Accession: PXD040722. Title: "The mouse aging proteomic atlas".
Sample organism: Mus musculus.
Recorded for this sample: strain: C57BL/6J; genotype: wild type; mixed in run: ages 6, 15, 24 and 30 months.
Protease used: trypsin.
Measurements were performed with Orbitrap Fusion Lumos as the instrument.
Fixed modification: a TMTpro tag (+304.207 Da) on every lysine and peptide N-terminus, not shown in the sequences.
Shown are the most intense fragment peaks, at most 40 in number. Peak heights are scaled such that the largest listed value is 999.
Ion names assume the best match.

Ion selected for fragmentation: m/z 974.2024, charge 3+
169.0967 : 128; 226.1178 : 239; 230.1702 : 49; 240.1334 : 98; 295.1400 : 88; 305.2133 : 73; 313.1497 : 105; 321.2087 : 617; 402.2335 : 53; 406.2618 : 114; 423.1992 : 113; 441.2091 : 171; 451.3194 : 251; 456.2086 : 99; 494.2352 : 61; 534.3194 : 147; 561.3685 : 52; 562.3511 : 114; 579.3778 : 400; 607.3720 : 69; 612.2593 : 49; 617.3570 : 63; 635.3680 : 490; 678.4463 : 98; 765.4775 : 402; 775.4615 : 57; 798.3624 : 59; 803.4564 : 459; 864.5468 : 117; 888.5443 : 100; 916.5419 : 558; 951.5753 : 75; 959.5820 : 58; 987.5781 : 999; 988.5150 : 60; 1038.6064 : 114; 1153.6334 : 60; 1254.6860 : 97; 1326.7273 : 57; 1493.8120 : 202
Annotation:
451.3194: y1 +K
579.3778: y2 +Q
678.4463: y3 +V
765.4775: y4 +S
864.5468: y5 +V
951.5753: y6 +S
1038.6064: y7 +S
1153.6334: y8 +D
1254.6860: y9 +T
1493.8120: y12 +PAA
406.2618: b1 +T
534.3194: b2 +Q
635.3680: b3 +T
803.4564: b5 +PA
916.5419: b6 +I
987.5781: b7 +A
561.3685: y2-H2O
562.3511: y2-NH3
617.3570: b3-H2O
607.3720: a3
775.4615: a5
888.5443: a6
959.5820: a7
169.0967: int. PA
226.1178: int. PQ
240.1334: int. PAA
295.1400: int. PQS-H2O
313.1497: int. PQS
441.2091: int. PQSQ
456.2086: int. PAATD
305.2133: whole tag
Proposed peptides:
* TQTPAIAPQSQPAATDSSVSVQK 99%
Modifications: only the fixed ones
Calculated mass: 2919.5799 Da
Precursor error: +1.9 ppm
Explained intensity: 84%
Backbone bonds with an ion: 16 of 22
Source protein: Carnitine O-palmitoyltransferase 2, mitochondrial (Cpt2, P52825)
Neutral mass: 2919.585 Da
Residues whose order the peaks leave open: P4-A5, P8-Q11, P12-A14